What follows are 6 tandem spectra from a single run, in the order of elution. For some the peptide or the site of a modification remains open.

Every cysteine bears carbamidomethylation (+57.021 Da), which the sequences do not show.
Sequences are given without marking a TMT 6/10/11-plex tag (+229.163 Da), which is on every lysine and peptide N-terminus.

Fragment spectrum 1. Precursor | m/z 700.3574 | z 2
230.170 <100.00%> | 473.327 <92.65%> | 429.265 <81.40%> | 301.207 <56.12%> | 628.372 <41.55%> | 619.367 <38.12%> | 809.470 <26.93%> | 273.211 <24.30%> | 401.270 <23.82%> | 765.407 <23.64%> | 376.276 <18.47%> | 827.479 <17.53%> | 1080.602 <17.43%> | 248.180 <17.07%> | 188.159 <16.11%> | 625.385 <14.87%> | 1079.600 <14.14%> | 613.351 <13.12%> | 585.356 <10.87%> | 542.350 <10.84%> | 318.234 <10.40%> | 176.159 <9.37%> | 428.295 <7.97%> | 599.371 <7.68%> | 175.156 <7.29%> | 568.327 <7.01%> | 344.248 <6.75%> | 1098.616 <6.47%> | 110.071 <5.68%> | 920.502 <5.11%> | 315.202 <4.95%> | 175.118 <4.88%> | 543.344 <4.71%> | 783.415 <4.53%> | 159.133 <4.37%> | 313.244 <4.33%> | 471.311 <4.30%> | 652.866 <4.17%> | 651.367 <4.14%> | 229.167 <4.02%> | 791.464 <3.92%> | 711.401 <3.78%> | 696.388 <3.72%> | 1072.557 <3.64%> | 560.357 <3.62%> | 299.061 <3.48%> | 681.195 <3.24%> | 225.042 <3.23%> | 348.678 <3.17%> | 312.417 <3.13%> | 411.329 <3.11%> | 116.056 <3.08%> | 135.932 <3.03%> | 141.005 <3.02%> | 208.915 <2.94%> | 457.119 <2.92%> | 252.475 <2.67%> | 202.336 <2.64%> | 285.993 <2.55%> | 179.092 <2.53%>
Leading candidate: AQPSM[Oxidation]S[Phospho]PK, highly likely, 90%; or AQPS[Phospho]M[Oxidation]SPK, less likely, 10%
The fragments leave the site open.
Ions assigned (first sequence):
376.276 → y1+
473.327 → y2+
301.207 → b1+
429.265 → b2+
613.351 → b4+
542.350 → y3-H3PO4+
696.388 → b5-CH4SO+
273.211 → a1+
401.270 → a2+
585.356 → a4+
651.367 → precursor-H3PO4++
230.170 → intact tag

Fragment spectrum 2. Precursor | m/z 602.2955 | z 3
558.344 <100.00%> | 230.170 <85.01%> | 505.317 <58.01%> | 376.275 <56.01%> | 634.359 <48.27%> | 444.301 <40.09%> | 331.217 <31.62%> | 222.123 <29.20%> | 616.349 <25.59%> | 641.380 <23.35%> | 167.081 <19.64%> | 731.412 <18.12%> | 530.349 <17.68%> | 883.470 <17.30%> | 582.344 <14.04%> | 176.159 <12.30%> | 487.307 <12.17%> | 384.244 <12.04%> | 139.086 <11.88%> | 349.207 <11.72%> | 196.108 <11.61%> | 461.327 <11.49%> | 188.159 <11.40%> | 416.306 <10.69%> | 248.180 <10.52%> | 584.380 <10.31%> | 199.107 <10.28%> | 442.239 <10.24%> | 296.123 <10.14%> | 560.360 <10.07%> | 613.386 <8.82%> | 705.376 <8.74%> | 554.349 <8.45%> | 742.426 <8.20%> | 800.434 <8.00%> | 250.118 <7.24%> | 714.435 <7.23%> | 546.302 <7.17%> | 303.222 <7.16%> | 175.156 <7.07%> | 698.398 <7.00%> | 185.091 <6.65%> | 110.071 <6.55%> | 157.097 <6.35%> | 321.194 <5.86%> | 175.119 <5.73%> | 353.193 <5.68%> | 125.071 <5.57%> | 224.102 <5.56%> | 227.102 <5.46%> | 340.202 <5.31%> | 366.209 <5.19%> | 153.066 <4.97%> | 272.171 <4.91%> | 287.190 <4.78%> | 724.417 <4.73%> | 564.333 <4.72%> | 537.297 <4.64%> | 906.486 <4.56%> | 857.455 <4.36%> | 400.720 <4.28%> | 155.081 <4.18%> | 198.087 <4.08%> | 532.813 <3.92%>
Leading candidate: TLNM[Oxidation]TTS[Phospho]PEEK, highly likely, 90%
Ions assigned:
376.275 → y1+
505.317 → y2+
634.359 → y3+
731.412 → y4+
366.209 → y4++
331.217 → b1+
444.301 → b2+
558.344 → b3+
705.376 → b4+
487.307 → y2-H2O+
616.349 → y3-H2O+
800.434 → y5-H3PO4+
400.720 → y5-H3PO4++
641.380 → b4-CH4SO+
742.426 → b5-CH4SO+
303.222 → a1+
416.306 → a2+
530.349 → a3+
199.107 → internal-PE-CO
227.102 → internal-PE
230.170 → intact tag

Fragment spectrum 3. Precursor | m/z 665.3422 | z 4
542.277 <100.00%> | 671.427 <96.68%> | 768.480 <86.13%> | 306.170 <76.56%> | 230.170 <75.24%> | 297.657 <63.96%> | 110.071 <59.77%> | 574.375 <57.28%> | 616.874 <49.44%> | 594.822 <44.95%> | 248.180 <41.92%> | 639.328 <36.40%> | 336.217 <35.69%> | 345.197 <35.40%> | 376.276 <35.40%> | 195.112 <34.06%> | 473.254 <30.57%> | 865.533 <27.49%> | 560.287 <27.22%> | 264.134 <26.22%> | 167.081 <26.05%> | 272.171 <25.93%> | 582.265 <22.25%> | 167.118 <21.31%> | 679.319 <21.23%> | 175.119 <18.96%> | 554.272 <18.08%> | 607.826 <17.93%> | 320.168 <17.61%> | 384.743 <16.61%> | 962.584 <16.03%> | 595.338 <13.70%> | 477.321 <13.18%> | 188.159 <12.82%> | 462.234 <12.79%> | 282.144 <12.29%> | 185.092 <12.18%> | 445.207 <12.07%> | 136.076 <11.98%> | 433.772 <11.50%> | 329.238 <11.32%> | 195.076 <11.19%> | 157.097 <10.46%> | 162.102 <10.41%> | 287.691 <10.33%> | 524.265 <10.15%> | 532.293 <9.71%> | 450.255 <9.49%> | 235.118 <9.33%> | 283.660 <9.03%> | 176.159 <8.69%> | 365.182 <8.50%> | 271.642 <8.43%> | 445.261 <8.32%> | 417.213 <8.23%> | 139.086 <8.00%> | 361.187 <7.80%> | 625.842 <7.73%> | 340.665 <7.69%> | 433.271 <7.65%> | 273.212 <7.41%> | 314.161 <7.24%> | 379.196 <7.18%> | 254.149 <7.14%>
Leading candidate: DQS[Phospho]PPPSPPPSYHPPPPPTK, more likely than not, 75%; or DQSPPPS[Phospho]PPPSYHPPPPPTK, less likely, 20%
The fragments leave the site open.
Ions assigned (first sequence):
376.276 → y1+
477.321 → y2+
574.375 → y3+
287.691 → y3++
671.427 → y4+
336.217 → y4++
768.480 → y5+
384.743 → y5++
865.533 → y6+
433.271 → y6++
962.584 → y7+
345.197 → b1+
473.254 → b2+
542.277 → b3-H3PO4+
639.328 → b4-H3PO4+
445.261 → a2+
157.097 → internal-PS-CO
167.081 → internal-PS-H2O
167.118 → internal-PP-CO
185.092 → internal-PS
195.112 → internal-PP
235.118 → internal-HP
264.134 → internal-PPS-H2O
282.144 → internal-PPS
379.196 → internal-PPPS
445.207 → internal-PPSY
582.265 → internal-PPSYH
679.319 → internal-PPPSYH
110.071 → Imm-H
136.076 → Imm-Y
230.170 → intact tag

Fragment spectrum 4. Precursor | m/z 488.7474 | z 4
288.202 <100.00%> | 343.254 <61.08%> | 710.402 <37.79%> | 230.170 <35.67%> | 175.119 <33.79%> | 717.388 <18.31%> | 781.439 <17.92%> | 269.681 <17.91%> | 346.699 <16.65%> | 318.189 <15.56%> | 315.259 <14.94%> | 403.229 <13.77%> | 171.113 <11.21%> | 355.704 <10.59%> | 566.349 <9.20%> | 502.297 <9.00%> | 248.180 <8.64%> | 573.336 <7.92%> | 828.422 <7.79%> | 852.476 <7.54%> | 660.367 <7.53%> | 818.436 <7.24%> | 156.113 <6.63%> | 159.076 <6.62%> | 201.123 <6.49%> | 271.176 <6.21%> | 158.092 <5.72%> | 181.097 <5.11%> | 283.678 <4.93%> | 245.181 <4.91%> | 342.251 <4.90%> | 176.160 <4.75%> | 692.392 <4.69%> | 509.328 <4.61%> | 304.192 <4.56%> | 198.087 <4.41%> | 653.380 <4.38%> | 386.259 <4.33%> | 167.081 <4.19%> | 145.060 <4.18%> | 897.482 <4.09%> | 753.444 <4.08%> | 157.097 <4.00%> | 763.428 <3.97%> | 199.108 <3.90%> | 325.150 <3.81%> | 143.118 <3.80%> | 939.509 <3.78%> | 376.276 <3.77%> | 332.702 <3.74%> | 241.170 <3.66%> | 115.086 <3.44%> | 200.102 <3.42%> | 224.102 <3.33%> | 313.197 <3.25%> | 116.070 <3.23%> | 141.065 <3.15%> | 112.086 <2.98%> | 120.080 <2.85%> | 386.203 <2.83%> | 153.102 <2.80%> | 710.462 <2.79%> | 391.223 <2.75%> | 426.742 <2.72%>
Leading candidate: LPS[Phospho]GSGAASPTGSAVDIR, highly likely, 90%; or LPSGS[Phospho]GAASPTGSAVDIR, less likely, 5%
The fragments leave the site open.
Ions assigned (first sequence):
175.119 → y1+
288.202 → y2+
403.229 → y3+
502.297 → y4+
573.336 → y5+
660.367 → y6+
717.388 → y7+
818.436 → y8+
343.254 → b1+
158.092 → y1-NH3+
271.176 → y2-NH3+
386.203 → y3-NH3+
897.482 → y9-H2O+
509.328 → b3-H3PO4+
566.349 → b4-H3PO4+
653.380 → b5-H3PO4+
710.402 → b6-H3PO4+
781.439 → b7-H3PO4+
852.476 → b8-H3PO4+
939.509 → b9-H3PO4+
315.259 → a1+
141.065 → internal-AS-H2O
143.118 → internal-AV-CO
145.060 → internal-GS
159.076 → internal-AS
171.113 → internal-AV
181.097 → internal-PT-H2O
199.108 → internal-PT
200.102 → internal-GAA
112.086 → Imm-R-NH3
230.170 → intact tag

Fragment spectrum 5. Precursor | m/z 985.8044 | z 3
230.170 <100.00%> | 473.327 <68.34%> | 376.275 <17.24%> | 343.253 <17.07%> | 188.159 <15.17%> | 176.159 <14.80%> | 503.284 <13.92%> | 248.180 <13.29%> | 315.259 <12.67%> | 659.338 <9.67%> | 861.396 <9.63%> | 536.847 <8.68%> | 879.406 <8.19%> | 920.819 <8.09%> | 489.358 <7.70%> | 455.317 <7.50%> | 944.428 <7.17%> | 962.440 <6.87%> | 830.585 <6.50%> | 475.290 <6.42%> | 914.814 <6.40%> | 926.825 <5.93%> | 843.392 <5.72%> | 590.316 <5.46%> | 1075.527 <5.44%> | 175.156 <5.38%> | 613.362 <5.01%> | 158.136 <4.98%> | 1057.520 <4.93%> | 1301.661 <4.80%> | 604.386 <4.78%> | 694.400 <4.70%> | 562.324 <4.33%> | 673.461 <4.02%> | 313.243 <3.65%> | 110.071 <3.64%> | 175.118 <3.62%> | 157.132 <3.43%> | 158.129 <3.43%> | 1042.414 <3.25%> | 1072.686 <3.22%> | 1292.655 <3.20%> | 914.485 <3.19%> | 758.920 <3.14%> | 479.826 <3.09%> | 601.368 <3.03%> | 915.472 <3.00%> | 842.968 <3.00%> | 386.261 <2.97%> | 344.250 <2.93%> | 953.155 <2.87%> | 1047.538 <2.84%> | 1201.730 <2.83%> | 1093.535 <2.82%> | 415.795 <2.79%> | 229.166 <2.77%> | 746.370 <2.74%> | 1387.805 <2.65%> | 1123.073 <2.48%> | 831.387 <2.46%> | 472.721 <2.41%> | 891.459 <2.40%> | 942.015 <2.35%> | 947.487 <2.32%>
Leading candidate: LCSSSDT[Phospho]LVS[Phospho]EGEENQKPK, more likely than not, 70%; or LCSS[Phospho]SDTLVS[Phospho]EGEENQKPK, less likely, 15%; or LCSSS[Phospho]DTLVS[Phospho]EGEENQKPK, less likely, 10%
The fragments leave the site open.
Ions assigned (first sequence):
376.275 → y1+
473.327 → y2+
830.585 → y3+
415.795 → y3++
479.826 → y4++
1072.686 → y5+
536.847 → y5++
1201.730 → y6+
601.368 → y6++
1387.805 → y8+
694.400 → y8++
758.920 → y9++
343.253 → b1+
503.284 → b2+
590.316 → b3+
879.406 → b6+
455.317 → y2-H2O+
842.968 → y11-H3PO4++
659.338 → b4-H2O+
746.370 → b5-H2O+
861.396 → b6-H2O+
962.440 → b7-H3PO4+
1042.414 → b7-H2O+
1075.527 → b8-H3PO4+
315.259 → a1+
475.290 → a2+
562.324 → a3+
230.170 → intact tag

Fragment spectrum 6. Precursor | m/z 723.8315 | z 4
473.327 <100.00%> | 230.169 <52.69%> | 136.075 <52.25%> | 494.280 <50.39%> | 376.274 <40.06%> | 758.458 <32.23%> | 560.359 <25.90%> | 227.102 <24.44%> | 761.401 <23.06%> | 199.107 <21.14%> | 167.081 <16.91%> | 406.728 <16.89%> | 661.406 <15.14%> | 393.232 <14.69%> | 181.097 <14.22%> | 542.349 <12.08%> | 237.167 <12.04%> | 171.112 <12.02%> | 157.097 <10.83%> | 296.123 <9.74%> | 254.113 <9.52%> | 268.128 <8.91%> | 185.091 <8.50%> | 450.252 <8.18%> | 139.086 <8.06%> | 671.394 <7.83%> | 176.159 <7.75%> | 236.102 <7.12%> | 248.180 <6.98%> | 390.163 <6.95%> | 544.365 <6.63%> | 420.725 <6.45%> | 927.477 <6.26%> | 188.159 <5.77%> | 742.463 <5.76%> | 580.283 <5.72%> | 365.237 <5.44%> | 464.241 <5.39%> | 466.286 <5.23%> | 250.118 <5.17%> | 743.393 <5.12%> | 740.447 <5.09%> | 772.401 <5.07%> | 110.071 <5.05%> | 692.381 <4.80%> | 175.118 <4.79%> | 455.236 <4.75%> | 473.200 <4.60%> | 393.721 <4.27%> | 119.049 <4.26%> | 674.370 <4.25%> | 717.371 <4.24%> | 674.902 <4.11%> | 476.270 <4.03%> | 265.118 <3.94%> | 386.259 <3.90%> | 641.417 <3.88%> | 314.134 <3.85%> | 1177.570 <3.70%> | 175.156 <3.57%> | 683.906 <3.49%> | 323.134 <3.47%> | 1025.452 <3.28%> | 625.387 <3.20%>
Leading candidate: YTPTS[Phospho]PSYS[Phospho]PSSPEYTPTSPK, less likely, 30%; or YTPTS[Phospho]PSYSPSS[Phospho]PEYTPTSPK, less likely, 20%; or YTPTS[Phospho]PS[Phospho]YSPSSPEYTPTSPK, less likely, 15%; or YTPTS[Phospho]PSYSPSSPEYT[Phospho]PTSPK, less likely, 10%
The fragments leave the site open.
Ions assigned (first sequence):
376.274 → y1+
473.327 → y2+
237.167 → y2++
560.359 → y3+
661.406 → y4+
758.458 → y5+
393.232 → b1+
494.280 → b2+
692.381 → b4+
542.349 → y3-H2O+
740.447 → y5-H2O+
476.270 → b2-H2O+
674.370 → b4-H2O+
761.401 → b5-H3PO4+
1025.452 → b7-H2O+
365.237 → a1+
466.286 → a2+
157.097 → internal-PS-CO
167.081 → internal-PS-H2O
171.112 → internal-TP-CO
181.097 → internal-TP-H2O
185.091 → internal-PS
199.107 → internal-TP
227.102 → internal-PE
265.118 → internal-YT
296.123 → internal-SPE-H2O
314.134 → internal-SPE
390.163 → internal-PEY
136.075 → Imm-Y
230.169 → intact tag

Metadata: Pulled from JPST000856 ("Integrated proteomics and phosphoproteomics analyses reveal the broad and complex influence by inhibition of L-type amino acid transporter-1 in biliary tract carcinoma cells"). Taxonomy: Homo sapiens. Sample details: strain: KKU-213; material: biliary tract cancer cells; extract: IMAC phosphopeptide enrichment. The proteins had been digested by trypsin. Acquisition instrument: Q Exactive.